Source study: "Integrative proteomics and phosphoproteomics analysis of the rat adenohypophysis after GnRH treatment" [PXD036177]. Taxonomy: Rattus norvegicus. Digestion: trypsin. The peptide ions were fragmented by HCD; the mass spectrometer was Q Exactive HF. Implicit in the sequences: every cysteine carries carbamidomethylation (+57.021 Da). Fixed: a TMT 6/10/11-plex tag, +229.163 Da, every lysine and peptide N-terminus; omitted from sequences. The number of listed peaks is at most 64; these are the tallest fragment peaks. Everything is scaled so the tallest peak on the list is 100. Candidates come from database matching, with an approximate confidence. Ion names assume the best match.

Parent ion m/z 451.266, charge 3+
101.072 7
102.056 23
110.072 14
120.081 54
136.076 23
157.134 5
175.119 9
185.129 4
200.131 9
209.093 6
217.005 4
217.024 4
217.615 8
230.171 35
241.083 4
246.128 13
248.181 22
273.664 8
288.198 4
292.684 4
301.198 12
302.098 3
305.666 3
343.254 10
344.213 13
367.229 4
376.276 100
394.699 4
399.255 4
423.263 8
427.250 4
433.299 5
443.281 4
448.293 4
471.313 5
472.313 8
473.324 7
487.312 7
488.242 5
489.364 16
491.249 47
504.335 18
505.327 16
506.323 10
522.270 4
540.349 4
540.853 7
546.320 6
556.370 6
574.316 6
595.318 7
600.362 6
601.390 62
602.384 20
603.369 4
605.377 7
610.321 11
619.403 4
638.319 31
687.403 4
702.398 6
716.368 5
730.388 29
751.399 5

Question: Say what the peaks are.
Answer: 101.072 [Imm-Q], 120.081 [Imm-F], 230.171 [cleaved tag], 292.684 [y3-NH3++], 301.198 [y3++], 344.213 [b1+], 376.276 [y1+], 427.250 [b2-CH4SO+], 487.312 [y2-NH3+], 491.249 [b2+], 504.335 [y2+], 574.316 [b3-CH4SO+], 601.390 [y3+], 610.321 [a3+], 638.319 [b3+], 687.403 [b4-CH4SO+], 751.399 [b4+]

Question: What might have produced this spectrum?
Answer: NM(+15.99)FLPQK
Match confidence: 0.99
Alternative assignments: none

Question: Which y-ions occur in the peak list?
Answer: y1, y2 and y3.

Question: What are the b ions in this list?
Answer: b1, b2, b3 and b4.